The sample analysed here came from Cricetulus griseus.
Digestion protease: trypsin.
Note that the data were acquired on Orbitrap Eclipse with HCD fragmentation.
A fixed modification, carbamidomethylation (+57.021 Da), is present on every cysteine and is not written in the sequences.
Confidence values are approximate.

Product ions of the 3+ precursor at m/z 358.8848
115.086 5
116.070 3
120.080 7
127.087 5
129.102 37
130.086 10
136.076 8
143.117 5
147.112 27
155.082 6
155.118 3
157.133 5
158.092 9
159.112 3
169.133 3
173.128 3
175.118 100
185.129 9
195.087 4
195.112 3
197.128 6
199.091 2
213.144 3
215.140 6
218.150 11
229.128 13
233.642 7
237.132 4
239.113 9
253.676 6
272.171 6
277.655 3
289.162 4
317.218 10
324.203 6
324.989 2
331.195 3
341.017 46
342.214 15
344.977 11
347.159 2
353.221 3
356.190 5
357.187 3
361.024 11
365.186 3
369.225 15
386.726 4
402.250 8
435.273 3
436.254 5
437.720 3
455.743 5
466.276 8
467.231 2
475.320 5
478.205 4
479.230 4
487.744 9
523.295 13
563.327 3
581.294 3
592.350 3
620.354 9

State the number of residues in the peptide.
Number of residues: 10.

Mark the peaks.
y1 +R: 175.118
y2 +P: 272.171
y3 +P: 369.225
y4 +P: 466.276
y4++: 233.642
y5 +G: 523.295
y1-NH3: 158.092
b2-H2O++: 120.080
b4-H2O: 435.273
b4-NH3: 436.254

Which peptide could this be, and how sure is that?
#1 QKPVVGPPPR [98%]

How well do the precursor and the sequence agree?
The error is -1.9 ppm, given a calculated m/z of 358.8855.

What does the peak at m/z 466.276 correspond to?
The peak at m/z 466.276 belongs to y4, i.e. the last 4 residues (PPPR), charge 1+.